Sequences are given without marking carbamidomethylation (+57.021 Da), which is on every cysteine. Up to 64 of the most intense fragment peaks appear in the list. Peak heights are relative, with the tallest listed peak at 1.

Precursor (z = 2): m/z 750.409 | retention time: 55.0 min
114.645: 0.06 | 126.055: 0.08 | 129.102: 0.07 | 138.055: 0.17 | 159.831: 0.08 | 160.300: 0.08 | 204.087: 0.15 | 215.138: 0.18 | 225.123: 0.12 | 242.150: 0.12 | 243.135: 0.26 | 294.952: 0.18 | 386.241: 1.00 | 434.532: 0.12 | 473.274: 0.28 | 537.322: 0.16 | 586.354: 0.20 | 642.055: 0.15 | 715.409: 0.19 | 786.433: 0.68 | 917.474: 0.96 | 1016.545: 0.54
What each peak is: 386.241 [y4]; 473.274 [y5 +S]; 586.354 [y6 +L]; 715.409 [y7 +E]; 786.433 [y8 +A]; 917.474 [y9 +M]; 1016.545 [y10 +V]; 243.135 [b2 +EL]; 129.102 [y1-H2O]; 225.123 [b2-H2O]; 215.138 [a2]; 242.150 [int. IQ]
Candidates, best first:
1. ELIQVMAELSPAAK	0.99
PTMs: none; Bonds covered: 8 of 13; Source protein: Interferon gamma (IFNG, P01579); Location: 135-148; Neutral mass: 1498.803 Da

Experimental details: The sample was sourced from Homo sapiens. Tandem mass spectra were obtained by HCD.